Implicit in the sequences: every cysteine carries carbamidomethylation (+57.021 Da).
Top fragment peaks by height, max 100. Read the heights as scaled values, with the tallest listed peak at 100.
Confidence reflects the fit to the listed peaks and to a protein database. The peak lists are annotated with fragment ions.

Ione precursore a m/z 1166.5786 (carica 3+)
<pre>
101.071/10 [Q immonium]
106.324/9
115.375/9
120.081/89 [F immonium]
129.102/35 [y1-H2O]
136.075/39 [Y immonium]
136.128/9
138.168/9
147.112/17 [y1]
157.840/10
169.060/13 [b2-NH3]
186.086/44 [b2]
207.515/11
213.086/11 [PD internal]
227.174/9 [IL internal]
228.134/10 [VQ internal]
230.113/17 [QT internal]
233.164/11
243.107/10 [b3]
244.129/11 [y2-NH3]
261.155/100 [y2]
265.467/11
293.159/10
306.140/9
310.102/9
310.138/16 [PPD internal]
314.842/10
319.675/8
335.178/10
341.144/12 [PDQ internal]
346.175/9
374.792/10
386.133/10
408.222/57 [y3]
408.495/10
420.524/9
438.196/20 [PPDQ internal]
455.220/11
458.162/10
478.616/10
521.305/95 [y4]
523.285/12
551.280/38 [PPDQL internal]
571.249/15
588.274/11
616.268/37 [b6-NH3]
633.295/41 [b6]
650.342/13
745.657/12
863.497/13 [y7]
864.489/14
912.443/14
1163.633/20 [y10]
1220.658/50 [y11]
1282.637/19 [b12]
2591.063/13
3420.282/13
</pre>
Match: GQGIYNPPDQLVFDAEESFGIGSNVQTILFNK [fairly confident, 90%]
PTMs: none; Precursor error: -0.3 ppm; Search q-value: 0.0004; Order taken from the database: G1-Q2, I4-N6, P7-V12, F13-I21, S23-V25, Q26-I28

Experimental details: The specimen is from Brugia malayi. Recorded for this sample: material: whole worms; time: adult female; treatment: PNGase F deglycosylation in 18O water; extract: total tryptic peptides (no enrichment). The digest was prepared with trypsin. MS/MS on Q Exactive, fragmentation by HCD.